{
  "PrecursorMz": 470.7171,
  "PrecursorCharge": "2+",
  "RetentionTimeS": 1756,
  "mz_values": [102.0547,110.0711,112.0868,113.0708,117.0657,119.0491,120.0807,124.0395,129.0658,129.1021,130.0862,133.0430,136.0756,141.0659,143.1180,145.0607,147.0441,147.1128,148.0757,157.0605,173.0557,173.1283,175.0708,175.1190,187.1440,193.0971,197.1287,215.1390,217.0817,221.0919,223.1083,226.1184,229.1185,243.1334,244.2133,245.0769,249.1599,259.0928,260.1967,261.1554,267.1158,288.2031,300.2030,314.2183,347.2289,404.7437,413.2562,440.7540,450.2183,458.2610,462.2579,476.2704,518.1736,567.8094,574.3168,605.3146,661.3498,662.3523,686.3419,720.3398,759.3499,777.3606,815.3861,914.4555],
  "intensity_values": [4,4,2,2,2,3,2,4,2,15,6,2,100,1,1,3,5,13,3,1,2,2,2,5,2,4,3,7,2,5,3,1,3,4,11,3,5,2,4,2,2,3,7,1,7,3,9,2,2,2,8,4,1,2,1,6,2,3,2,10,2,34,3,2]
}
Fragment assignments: 147.1128 y1, 260.1967 y2, 347.2289 y3, 476.2704 y4, 605.3146 y5, 720.3398 y6, 777.3606 y7, 221.0919 b2, 129.1021 y1-H2O, 130.0862 y1-NH3, 458.2610 y4-H2O, 759.3499 y7-H2O, 193.0971 a2, 145.0607 internal-GD-CO, 173.0557 internal-GD, 217.0817 internal-ES, 245.0769 internal-DE, 259.0928 internal-EE, 102.0547 imm. E, 136.0756 imm. Y
Call: YGDEESLK - secure, 99%
Modified residues: none; Calculated mass: 939.4185 Da; Precursor error: +1.2 ppm; Intensity explained: 62%; Cleavages seen: 7 of 7; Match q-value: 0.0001; Protein match: Ras GTPase-activating protein, putative (EHI_010720, C4LYV9); Position in protein: 174-181; Species: Entamoeba histolytica; Stretches of unproven order: none

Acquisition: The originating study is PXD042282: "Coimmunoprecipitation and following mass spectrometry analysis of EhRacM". This sample is of Entamoeba histolytica HM-1:IMSS origin. Sample conditions: strain: HM-1:IMSS; material: trophozoites; genotype: empty vector (pEhEx-HA mock); treatment: DSP crosslinking; medium: BIS medium; extract: anti-HA co-immunoprecipitation eluate. The proteins underwent trypsin digestion. The peptides were measured on Orbitrap Fusion Lumos.